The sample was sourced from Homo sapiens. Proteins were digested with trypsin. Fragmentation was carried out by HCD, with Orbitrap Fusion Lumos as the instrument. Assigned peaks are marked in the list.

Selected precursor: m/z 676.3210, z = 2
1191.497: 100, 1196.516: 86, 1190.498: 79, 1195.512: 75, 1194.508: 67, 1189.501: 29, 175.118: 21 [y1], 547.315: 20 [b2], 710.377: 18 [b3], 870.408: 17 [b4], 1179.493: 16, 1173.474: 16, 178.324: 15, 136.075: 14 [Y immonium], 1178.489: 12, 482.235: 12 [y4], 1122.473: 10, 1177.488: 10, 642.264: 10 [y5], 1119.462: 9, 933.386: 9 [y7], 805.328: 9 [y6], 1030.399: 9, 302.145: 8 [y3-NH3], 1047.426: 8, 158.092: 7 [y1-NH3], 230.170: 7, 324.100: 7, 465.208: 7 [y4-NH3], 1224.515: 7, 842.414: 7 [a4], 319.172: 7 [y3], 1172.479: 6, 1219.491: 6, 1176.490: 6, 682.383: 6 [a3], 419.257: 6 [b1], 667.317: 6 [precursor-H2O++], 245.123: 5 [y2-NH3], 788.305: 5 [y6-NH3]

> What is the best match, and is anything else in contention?
* (tmtpro)-NQYC(cam)YGSR: almost certain

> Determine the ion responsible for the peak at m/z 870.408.
Identity of m/z 870.408: b4 - the first 4 residues (NQYC), charge 1+.

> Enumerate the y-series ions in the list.
y1, y3, y4, y5, y6 and y7.